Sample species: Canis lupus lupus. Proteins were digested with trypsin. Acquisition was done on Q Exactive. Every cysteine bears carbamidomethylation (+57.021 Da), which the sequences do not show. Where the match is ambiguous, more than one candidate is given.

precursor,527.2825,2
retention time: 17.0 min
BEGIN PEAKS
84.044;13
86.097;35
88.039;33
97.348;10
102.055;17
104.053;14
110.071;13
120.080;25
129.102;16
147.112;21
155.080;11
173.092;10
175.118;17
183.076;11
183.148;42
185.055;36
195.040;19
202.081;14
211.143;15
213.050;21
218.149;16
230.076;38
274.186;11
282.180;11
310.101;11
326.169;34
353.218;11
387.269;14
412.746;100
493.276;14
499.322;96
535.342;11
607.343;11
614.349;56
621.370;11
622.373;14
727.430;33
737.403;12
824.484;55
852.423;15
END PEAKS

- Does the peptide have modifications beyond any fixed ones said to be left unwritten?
  No modification to report.

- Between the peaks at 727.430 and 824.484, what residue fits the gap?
  A difference of 97.054 is observed; it matches proline (P), residue mass 97.053.

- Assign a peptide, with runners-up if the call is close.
  DNPLDPALAK
Reliability: firm, 99%
Other candidates: none

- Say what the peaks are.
  y1+ = 147.112, y2+ = 218.149, y5+ = 499.322, y6+ = 614.349, y7+ = 727.430, y8+ = 824.484, y8++ = 412.746, b2+ = 230.076, y1-H2O+ = 129.102, b2-NH3+ = 213.050, b3-NH3+ = 310.101, a1+ = 88.039, a2+ = 202.081, PL-CO internal = 183.148, PL internal = 211.143, PAL internal = 282.180, PLD internal = 326.169, PALA internal = 353.218, PLDPAL internal = 607.343, Imm-L/I = 86.097

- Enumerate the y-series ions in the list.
  y1, y2, y5, y6, y7 and y8.

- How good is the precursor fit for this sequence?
  Expected m/z 527.2824; deviation +0.2 ppm.